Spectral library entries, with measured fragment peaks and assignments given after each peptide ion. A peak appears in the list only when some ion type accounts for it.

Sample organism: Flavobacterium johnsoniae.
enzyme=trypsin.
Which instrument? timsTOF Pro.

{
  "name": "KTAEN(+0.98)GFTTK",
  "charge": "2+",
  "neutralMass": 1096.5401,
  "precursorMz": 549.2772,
  "peaks": [[248.157, 1, "y2"], [349.206, 4, "y3"], [413.198, 2, "b4-NH3"], [476.725, 1, "y9-NH3 2+"], [527.245, 2, "b5-H2O"], [540.271, 4, "precursor-H2O 2+"], [540.769, 11, "precursor-NH3 2+"], [553.298, 5, "y5"], [650.315, 1, "y6-H2O"], [668.324, 4, "y6"], [749.358, 1, "b7"], [779.358, 1, "y7-H2O"], [797.363, 3, "y7"], [868.398, 8, "y8"], [933.440, 10, "b9-H2O"], [969.457, 13, "y9"], [1097.548, 100, "precursor"]]
}
Confidence: secure

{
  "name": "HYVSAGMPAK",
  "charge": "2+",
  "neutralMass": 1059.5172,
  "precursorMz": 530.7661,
  "peaks": [[273.131, 8, "a2"], [301.127, 7, "b2"], [315.199, 8, "y3"], [382.181, 5, "b3-H2O"], [422.198, 2, "b8 2+"], [429.222, 3, "y4-NH3"], [446.243, 3, "y4"], [503.260, 4, "y5"], [540.246, 2, "b5-H2O"], [558.258, 4, "b5"], [574.300, 2, "y6"], [597.283, 3, "b6-H2O"], [615.291, 9, "b6"], [661.342, 6, "y7"], [718.337, 1, "a7"], [728.311, 2, "b7-H2O"], [746.333, 19, "b7"], [760.405, 47, "y8"], [914.412, 7, "b9"], [923.469, 25, "y9"], [1060.525, 100, "precursor"]]
}
Confidence: secure

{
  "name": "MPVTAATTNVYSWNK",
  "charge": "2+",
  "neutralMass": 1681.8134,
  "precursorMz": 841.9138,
  "peaks": [[229.098, 2, "b2"], [429.219, 2, "b4"], [500.255, 6, "b5"], [571.291, 4, "b6"], [672.337, 2, "b7"], [697.340, 2, "y5"], [833.400, 2, "precursor-NH3 2+"], [887.427, 2, "b9"], [1112.539, 11, "y9"], [1183.574, 8, "y10"], [1254.606, 2, "y11"], [1255.616, 2, "y11 iso1"], [1551.786, 17, "y14"], [1682.818, 100, "precursor"]]
}
Confidence: secure